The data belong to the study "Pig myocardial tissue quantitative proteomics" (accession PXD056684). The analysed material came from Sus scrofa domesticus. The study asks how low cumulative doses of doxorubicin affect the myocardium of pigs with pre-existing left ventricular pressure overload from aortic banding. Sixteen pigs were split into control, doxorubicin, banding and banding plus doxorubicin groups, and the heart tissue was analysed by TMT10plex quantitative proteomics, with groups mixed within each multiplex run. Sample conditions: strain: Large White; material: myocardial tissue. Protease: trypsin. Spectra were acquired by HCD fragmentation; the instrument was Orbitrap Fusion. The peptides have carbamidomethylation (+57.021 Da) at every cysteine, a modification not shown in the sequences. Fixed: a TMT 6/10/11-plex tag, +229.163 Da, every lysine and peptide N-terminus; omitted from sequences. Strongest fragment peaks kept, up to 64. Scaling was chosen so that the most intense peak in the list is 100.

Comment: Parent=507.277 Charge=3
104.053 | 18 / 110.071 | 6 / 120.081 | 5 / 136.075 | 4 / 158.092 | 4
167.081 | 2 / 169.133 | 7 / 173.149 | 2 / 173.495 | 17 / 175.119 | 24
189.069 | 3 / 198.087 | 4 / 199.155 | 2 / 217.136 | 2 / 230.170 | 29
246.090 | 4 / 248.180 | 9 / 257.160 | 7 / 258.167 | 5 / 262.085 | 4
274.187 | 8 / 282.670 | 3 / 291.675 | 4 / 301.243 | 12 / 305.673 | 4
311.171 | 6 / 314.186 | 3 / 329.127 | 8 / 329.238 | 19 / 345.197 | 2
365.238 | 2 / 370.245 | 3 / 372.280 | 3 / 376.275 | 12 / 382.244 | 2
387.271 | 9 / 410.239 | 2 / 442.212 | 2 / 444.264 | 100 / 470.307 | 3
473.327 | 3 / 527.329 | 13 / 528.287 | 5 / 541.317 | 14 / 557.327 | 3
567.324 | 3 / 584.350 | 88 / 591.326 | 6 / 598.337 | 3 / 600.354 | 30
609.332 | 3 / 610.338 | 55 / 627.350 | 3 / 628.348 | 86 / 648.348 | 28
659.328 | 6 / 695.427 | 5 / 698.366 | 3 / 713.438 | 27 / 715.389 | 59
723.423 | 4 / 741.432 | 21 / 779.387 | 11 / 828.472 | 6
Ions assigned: 444.26 (b2) | 584.35 (y6-CH4SO) | 628.35 (b4) | 715.39 (y7-CH4SO) | 610.34 (b4-H2O) | 600.35 (a4) | 230.17 (tag ion) | 648.35 (y6) | 713.44 (a5) | 175.12 (y1) | 741.43 (b5) | 329.24 (b1) | 104.05 (immonium M) | 541.32 (b3) | 527.33 (y5-CH4SO) | 301.24 (a1) | 779.39 (y7) | 387.27 (y3) | 274.19 (y2) | 257.16 (y2-NH3) | 828.47 (y8-CH4SO) | 591.33 (y5) | 246.09 (MGG internal) | 158.09 (y1-NH3) | 262.09 (GGM[Oxidation] internal) | 723.42 (b5-H2O) | 370.25 (y3-NH3) | 189.07 (MG internal) | 470.31 (y4-CH4SO)
Plausible peptides: {"VDPSIMGGM[Oxidation]IVR": 0.99}
Modifications: oxidation on M9 | Elemental formula: C62[13C]4H115N16[15N]O19S2 | Theoretical neutral mass: 1518.8101 Da | Share of listed intensity explained: 82% | Cleavages seen: 10 of 11 | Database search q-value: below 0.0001